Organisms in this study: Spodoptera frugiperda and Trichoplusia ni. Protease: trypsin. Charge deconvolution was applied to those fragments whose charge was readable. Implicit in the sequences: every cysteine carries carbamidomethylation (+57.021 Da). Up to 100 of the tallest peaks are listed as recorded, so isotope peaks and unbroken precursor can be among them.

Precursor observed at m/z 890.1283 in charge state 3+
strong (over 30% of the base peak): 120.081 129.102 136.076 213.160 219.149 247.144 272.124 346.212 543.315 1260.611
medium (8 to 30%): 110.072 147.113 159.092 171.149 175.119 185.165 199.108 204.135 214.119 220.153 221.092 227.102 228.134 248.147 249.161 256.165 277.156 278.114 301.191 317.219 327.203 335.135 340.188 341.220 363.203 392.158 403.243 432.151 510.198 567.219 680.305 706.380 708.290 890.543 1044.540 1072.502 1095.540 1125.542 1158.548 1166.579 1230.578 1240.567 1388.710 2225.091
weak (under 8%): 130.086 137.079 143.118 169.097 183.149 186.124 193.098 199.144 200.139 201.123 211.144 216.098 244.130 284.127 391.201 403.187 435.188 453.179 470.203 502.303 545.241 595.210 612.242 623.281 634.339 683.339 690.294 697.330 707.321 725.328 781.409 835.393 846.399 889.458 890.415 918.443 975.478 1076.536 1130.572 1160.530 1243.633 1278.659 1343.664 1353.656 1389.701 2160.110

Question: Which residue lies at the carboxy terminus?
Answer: K, that is, lysine.

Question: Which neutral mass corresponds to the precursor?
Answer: Neutral mass: 2667.363 Da; formula: (m/z − 1.00728) × 3.

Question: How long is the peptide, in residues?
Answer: A total of 25 residues.

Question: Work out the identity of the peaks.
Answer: 147.113 -> y1, 204.135 -> y2, 317.219 -> y3, 543.315 -> y5, 706.380 -> y6, 975.478 -> y9, 1076.536 -> y10, 1260.611 -> y12, 1388.710 -> y13, 247.144 -> b2, 346.212 -> b3, 502.303 -> b5, 129.102 -> y1-H2O, 130.086 -> y1-NH3, 186.124 -> y2-H2O, 2160.110 -> y21-CH4SO, 219.149 -> a2, 214.119 -> int. GVG, 256.165 -> int. VVG, 340.188 -> int. PEL, 120.081 -> immonium F, 136.076 -> immonium Y, 137.079 -> immonium Y 13C, 220.153 -> a2 13C, 248.147 -> b2 13C

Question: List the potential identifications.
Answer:
1. VFVVGVGM(+15.99)TNFIKPSTGPDYPELGK 0.99

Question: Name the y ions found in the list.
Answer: y1, y2, y3, y5, y6, y9, y10, y12 and y13.

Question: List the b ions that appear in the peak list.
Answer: b2, b3 and b5.

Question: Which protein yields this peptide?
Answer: Sterol carrier protein 2 (SFRICE_014547, A0A2H1WL01, Spodoptera frugiperda), residues 5 to 29 (shared; other genes: 2).

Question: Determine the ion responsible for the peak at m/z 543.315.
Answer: The peak at m/z 543.315 belongs to y5, i.e. the last 5 residues (PELGK), charge 1+.